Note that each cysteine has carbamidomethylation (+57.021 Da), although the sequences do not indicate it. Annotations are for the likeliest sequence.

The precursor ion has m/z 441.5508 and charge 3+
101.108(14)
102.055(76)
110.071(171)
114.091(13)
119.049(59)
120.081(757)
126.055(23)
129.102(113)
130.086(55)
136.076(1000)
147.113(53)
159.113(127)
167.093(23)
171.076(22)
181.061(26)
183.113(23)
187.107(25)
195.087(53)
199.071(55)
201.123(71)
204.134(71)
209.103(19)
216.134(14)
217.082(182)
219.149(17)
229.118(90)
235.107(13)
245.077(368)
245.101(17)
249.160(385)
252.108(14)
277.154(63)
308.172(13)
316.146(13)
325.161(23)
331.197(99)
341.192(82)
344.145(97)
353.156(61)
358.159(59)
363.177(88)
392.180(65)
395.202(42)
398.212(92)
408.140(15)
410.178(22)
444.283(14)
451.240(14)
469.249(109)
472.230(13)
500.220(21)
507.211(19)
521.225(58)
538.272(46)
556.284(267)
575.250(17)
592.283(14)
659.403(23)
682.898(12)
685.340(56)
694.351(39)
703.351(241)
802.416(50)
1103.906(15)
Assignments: y1+ +K = 147.113; y2+ +G = 204.134; y3+ +H = 341.192; y4+ +G = 398.212; y5+ +A = 469.249; y6+ +S = 556.284; y7+ +F = 703.351; y8+ +V = 802.416; b2+ +YI = 277.154; b3+ +D = 392.180; b4+ +E = 521.225; y1-H2O+ = 129.102; y1-NH3+ = 130.086; y2-NH3+ = 187.107; y6-H2O+ = 538.272; y7-H2O+ = 685.340; a2+ = 249.160; int(GH-CO) = 167.093; int(GH) = 195.087; int(ID-CO) = 201.123; int(DE-CO) = 217.082; int(ID) = 229.118; int(FS) = 235.107; int(DE) = 245.077; int(GHG) = 252.108; int(DEV) = 344.145; int(SAGH) = 353.156; int(IDE) = 358.159; imm. K = 101.108; imm. E = 102.055; imm. H = 110.071; imm. F = 120.081; imm. Y = 136.076
Top hit: YIDEVFSAGHGK - 99%
Modified residues: none | Chemical formula: C60H87N15O19 | Calculated mass: 1321.6303 Da | Error: +0.2 ppm | Explained intensity: 84% | Residues whose order the peaks leave open: Y1-I2

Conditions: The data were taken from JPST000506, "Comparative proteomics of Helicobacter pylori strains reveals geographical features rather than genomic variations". Experimental condition: organism: Helicobacter pylori. Digest: trypsin.